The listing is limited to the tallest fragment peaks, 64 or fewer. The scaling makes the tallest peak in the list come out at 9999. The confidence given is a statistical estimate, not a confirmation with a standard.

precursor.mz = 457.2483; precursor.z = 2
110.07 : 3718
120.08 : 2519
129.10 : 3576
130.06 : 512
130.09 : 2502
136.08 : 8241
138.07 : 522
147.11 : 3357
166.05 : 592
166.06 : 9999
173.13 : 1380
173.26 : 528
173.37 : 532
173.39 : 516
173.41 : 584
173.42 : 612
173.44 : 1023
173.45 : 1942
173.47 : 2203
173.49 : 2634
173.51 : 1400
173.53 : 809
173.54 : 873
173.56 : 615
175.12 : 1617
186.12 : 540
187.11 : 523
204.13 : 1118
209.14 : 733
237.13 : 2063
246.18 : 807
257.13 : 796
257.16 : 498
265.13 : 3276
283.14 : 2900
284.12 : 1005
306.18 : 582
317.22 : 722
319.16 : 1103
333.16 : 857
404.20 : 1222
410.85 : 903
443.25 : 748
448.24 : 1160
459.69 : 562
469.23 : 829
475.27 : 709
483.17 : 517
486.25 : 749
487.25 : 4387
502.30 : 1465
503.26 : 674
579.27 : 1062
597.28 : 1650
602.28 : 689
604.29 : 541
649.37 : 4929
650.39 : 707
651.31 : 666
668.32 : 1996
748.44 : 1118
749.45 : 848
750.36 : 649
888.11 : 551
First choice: (+27.99)-HVFGQAVK (prob. 0.90)
Mods: formylation on the N-terminus | Monoisotopic mass: 912.4818 Da | Precursor mass error: +0.3 ppm | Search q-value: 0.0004 | Protein's organism: Homo sapiens | Precursor neutral mass: 912.482 Da | Residues the ladder does not order: none
Peak annotations: 110.07 immonium H, 120.08 immonium F, 129.10 y1-18, 130.09 y1-17, 138.07 a1, 147.11 y1, 166.06 b1, 237.13 a2, 246.18 y2, 265.13 b2, 317.22 y3, 333.16 internal FGQ, 404.20 internal FGQA, 448.24 parent-18(2+), 469.23 b4, 502.30 y5, 579.27 b5-18, 597.28 b5, 649.37 y6, 668.32 b6, 748.44 y7, 750.36 b7-17

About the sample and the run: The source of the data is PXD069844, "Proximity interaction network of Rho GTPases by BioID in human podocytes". The sample originates from Homo sapiens. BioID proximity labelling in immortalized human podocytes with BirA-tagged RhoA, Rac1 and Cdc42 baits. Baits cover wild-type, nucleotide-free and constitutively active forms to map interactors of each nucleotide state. Sample conditions: material: immortalized podocytes, streptavidin pulldown; treatment: BioID bait Rac1; genotype: nucleotide-free mutant. For digestion, trypsin was used. Acquired on Orbitrap Fusion.